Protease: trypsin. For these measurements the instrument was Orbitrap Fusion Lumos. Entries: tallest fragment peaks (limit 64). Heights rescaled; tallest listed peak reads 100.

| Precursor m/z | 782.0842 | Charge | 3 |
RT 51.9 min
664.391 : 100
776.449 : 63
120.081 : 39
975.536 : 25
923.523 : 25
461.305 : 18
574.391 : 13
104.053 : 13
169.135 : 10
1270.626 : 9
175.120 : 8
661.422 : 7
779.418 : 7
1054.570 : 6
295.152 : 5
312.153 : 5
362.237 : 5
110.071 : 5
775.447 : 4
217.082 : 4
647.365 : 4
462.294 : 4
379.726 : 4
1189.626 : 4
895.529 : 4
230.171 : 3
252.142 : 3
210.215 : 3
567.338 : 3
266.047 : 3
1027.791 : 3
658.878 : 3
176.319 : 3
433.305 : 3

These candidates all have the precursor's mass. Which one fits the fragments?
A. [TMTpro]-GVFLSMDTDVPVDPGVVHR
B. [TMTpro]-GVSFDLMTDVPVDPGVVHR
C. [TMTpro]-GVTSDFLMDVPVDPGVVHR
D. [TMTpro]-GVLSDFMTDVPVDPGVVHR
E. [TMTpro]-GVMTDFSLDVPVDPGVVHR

Choice D, [TMTpro]-GVLSDFMTDVPVDPGVVHR. Match counts for b and y ions: 10 for A, 11 for B, 9 for C, 14 for D and 9 for E.

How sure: high, 99%
Fragment annotation:
y6: 664.391
b5: 776.449
immonium F: 120.081
y9: 975.536
b6: 923.523
b2: 461.305
b3: 574.391
immonium M: 104.053
b9: 1270.626
y1: 175.120
b4: 661.422
y7: 779.418
b7: 1054.570
y2-NH3: 295.152
b1: 362.237
immonium H: 110.071
int. TD: 217.082
y6-NH3: 647.365
y11: 1189.626
a6: 895.529
y5: 567.338